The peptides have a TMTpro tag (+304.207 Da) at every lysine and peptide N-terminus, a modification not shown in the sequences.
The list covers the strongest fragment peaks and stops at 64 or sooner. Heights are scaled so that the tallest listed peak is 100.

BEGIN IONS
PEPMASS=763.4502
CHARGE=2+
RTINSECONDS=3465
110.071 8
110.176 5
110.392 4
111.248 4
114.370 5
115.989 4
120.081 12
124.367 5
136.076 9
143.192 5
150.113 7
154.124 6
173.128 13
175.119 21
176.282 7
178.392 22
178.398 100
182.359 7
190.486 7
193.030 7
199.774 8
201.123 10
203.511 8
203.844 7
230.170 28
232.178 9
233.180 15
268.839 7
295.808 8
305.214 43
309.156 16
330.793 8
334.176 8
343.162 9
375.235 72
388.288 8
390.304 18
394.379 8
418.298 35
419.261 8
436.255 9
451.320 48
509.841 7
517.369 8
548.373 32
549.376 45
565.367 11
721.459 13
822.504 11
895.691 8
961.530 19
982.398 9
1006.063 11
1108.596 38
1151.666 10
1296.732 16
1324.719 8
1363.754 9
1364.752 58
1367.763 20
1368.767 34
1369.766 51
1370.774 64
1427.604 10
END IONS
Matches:
1. LFGVTTLDSIR - 0.99
PTMs: only the fixed ones | Elemental formula: C63[13C]7H117N15[15N]2O20 | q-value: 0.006 | Protein match: Malate dehydrogenase, mitochondrial (MDH1, P17505) | Organism: Saccharomyces cerevisiae | Measured neutral mass: 1524.886 Da
Peak assignments: 175.119 = y1, 375.235 = y3, 961.530 = y9, 1108.596 = y10, 418.298 = b1, 565.367 = b2, 721.459 = b4, 822.504 = b5, 1151.666 = b8, 390.304 = a1, 120.081 = immonium F, 305.214 = tag ion

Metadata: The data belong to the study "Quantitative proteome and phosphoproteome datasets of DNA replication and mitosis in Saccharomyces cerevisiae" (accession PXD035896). The material is from Saccharomyces cerevisiae. The sample: strain: W303; material: cells; genotype: wild type; medium: YEPD (yeast extract, peptone, glucose); method: TMT isobaric labelling. The proteins underwent trypsin digestion. Ions fragmented via HCD.